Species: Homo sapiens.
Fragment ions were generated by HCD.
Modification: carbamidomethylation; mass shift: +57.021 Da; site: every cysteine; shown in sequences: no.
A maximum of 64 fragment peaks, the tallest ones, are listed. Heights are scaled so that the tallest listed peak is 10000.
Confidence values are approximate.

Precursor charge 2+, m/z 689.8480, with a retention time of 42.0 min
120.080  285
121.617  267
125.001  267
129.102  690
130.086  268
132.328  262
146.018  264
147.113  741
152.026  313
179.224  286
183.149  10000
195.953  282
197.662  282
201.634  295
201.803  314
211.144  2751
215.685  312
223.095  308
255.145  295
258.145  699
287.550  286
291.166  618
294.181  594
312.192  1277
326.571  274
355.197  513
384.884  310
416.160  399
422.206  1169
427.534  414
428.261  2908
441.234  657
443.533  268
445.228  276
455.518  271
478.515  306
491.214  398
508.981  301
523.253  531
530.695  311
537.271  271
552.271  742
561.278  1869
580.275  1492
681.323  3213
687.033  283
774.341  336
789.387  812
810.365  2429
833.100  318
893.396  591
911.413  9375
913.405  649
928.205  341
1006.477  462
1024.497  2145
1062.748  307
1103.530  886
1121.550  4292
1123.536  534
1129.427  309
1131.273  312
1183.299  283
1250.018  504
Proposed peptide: SGIPITETGTMGSK
Confidence: 0.99
Also possible: nothing close
Modifications: none; Formula: C57H99N15O22S; Mass error: +0.3 ppm; Bond coverage: 10 of 13; Taxon: Homo sapiens; Precursor neutral mass: 1377.681 Da
Assigned peaks: y1-H2O 129.10; y1-NH3 130.09; y1 147.11; int IP-CO 183.15; int IP 211.14; b3 258.15; y3 291.17; int PIT-H2O 294.18; int PIT 312.19; b4 355.20; y4 422.21; int PITE 441.23; int ITET 445.23; y5 523.25; y11-H2O++ 552.27; y11++ 561.28; y6 580.28; y7 681.32; y8 810.37; y9-H2O 893.40; y9 911.41; y10-H2O 1006.48; y10 1024.50; y11-H2O 1103.53; y11 1121.55